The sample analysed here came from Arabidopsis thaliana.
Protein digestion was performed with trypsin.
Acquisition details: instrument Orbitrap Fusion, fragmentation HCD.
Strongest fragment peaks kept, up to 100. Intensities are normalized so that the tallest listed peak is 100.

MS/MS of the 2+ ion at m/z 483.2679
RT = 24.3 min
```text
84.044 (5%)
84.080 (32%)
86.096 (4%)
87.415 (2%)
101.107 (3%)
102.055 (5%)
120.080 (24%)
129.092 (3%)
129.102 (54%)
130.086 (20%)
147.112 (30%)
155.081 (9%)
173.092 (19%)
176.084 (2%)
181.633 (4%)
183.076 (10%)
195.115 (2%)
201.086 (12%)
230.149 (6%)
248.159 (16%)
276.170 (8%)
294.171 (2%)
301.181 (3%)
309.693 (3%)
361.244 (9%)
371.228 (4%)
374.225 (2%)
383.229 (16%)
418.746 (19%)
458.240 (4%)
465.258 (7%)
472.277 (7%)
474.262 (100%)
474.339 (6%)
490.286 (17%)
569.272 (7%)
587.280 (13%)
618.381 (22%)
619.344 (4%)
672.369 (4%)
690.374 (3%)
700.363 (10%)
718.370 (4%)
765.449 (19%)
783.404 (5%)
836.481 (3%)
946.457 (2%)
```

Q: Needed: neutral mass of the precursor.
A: First m/z − 1.00728, then × 2: 964.521 Da.

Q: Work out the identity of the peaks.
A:
y1	147.112
y2	248.159
y3	361.244
y4	490.286
y5	618.381
y5^2	309.693
y6	765.449
y6^2	383.229
y7	836.481
y7^2	418.746
b2	201.086
b6	718.370
y1-18	129.102
y1-17	130.086
y2-18	230.149
y4-18	472.277
y5-17^2	301.181
y6-18^2	374.225
b2-18	183.076
b4-18	458.240
b5-18	587.280
b6-18	700.363
a1	102.055
a2	173.092
parent-18^2	474.262
internal-FK	276.170
internal-KEL	371.228
imm. E-18	84.044
imm. K-17	84.080
imm. L/I	86.096
imm. K	101.107
imm. F	120.080

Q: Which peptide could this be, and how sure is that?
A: EAFKELTK (99%)

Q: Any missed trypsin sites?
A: 1, on the C-terminal side of K4.

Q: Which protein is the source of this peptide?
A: Endoplasmin homolog (HSP90-7, Q9STX5), residues 639 to 646 (shared; other genes: 3).

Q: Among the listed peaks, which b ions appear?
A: b2 and b6.